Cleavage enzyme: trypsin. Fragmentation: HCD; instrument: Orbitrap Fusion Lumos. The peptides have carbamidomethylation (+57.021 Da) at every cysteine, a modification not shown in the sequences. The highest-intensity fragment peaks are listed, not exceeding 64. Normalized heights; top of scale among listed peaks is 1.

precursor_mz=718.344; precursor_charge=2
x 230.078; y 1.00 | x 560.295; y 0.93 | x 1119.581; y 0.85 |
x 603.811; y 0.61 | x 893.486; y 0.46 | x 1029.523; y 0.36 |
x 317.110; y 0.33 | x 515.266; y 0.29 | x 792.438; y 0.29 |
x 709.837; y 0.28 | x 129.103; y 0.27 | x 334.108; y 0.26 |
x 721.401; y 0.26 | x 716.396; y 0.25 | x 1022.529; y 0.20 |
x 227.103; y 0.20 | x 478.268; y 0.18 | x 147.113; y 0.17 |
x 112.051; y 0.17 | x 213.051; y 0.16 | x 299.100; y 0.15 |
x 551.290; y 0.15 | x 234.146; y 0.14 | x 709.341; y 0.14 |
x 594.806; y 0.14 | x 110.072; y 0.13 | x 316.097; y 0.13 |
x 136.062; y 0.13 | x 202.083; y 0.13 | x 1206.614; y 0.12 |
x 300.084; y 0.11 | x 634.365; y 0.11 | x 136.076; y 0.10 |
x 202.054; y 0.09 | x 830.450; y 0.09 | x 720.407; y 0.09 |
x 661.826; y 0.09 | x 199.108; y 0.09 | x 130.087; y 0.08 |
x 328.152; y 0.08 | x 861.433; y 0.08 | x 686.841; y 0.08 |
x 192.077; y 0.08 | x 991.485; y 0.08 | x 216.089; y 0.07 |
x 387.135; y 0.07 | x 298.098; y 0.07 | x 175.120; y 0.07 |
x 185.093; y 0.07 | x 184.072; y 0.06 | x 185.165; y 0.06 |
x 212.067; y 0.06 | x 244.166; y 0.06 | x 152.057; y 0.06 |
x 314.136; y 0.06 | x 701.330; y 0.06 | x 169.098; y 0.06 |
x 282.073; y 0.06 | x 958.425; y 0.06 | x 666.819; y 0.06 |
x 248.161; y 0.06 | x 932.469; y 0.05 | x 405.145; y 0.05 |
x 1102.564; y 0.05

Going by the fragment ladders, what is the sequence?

The neutral mass of the precursor (m/z 718.344, 2+) is 1434.673 Da.

y ions, from the C-terminus, starting at water plus a proton (19.018):
y1 147.113: +128.095 = K
y2 234.146: +87.033 = S
y4 478.268: +244.122 = a gap (could be F + P, or L/I + M, in either order)
y5 634.365: +156.097 = R
y6 721.401: +87.036 = S
y7 792.438: +71.037 = A
y8 893.486: +101.048 = T
y9 1022.529: +129.043 = E
y10 1119.581: +97.052 = P
y11 1206.614: +87.033 = S
Between the last y ion and the whole peptide (MH+): 229.07 = a gap (could be D + N, in either order)

b ions: N-terminus first, starting mass one proton (1.007):
b2 230.078: +229.071 = a gap (could be D + N, in either order)
b3 317.110: +87.032 = S
b? 958.425: +641.315 = a gap (residues unknown)

The steps fix (229.071 Da)SPETASR(244.122 Da)SK, where a mass stands for residues that they leave open.

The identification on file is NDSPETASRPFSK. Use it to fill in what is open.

ND weighs 229.070, for the gap of 229.071.
PF weighs 244.121, for the gap of 244.122.
Calculated mass 1434.674 Da; observed 1434.673 Da.

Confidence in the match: 0.99
Explained peaks:
147.113	y1
234.146	y2
478.268	y4
634.365	y5
721.401	y6
792.438	y7
893.486	y8
1022.529	y9
1119.581	y10
560.295	y10++
1206.614	y11
603.811	y11++
230.078	b2
317.110	b3
958.425	b9
129.103	y1-H2O
130.087	y1-NH3
1102.564	y10-NH3
551.290	y10-H2O++
594.806	y11-H2O++
212.067	b2-H2O
213.051	b2-NH3
299.100	b3-H2O
300.084	b3-NH3
202.083	a2
709.341	p-H2O++
709.837	p-NH3++
185.093	internal SP
199.108	internal PE-CO
227.103	internal PE
314.136	internal SPE
328.152	internal PET